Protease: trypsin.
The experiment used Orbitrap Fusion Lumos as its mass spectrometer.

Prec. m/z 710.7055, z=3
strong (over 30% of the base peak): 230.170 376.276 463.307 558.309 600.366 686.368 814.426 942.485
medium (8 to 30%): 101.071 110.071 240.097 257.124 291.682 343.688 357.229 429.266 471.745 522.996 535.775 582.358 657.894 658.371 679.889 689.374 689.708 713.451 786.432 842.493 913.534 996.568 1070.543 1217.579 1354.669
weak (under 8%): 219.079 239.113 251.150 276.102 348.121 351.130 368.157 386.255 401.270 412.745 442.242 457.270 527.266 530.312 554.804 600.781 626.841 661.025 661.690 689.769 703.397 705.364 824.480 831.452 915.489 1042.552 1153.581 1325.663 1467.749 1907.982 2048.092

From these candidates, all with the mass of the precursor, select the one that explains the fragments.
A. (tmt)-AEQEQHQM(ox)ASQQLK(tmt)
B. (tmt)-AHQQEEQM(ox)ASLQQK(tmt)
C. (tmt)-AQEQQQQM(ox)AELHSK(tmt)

C, that is, (tmt)-AQEQQQQM(ox)AELHSK(tmt). Matched b and y ions by option: 2 for A, 1 for B and 15 for C.

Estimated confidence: confident, 99%
Peaks accounted for:
ion	m/z
imm(Q)	101.071
imm(H)	110.071
internal M(ox)A	219.079
intact tag	230.170
internal LH	251.150
internal QQ	257.124
internal QM(ox)	276.102
y3-H2O++	291.682
internal M(ox)AE	348.121
y4++	357.229
y1	376.276
a2	401.270
y5-H2O++	412.745
b2	429.266
y6++	457.270
y2	463.307
a3	530.312
b3	558.309
y3-H2O	582.358
y3	600.366
a4	658.371
b4	686.368
precursor-CH4SO+++	689.374
precursor-CH4SO+++ M+1	689.708
y4	713.451
a5	786.432
b5	814.426
y5-H2O	824.480
y5	842.493
y6	913.534
b6	942.485
y7-CH4SO	996.568
y7-H2O	1042.552
b7	1070.543
b8-CH4SO	1153.581
b8	1217.579